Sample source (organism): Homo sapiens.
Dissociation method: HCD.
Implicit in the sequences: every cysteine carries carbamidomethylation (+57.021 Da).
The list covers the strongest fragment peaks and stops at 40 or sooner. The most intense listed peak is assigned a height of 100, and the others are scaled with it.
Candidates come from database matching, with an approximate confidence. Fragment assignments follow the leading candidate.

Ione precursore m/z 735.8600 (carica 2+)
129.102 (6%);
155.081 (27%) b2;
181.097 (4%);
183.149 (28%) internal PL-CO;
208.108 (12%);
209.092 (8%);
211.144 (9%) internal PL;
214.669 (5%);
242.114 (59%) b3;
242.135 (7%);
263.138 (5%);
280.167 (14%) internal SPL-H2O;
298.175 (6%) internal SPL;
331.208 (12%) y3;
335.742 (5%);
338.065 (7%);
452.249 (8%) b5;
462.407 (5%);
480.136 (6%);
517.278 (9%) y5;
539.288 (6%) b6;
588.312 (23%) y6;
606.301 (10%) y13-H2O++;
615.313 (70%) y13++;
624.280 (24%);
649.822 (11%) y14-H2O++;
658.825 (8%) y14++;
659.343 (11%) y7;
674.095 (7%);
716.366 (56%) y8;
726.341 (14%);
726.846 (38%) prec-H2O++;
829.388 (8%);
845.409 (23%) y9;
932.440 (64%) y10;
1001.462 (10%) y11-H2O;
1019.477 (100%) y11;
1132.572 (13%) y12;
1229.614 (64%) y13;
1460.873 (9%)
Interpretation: PGSPLSSEGAAGEGVR
Conf.: 99%
Could also be: nothing close
Elemental formula: C60H99N19O24; Monoisotopic mass: 1469.7110 Da; Explained intensity: 84%; Neutral mass: 1469.705 Da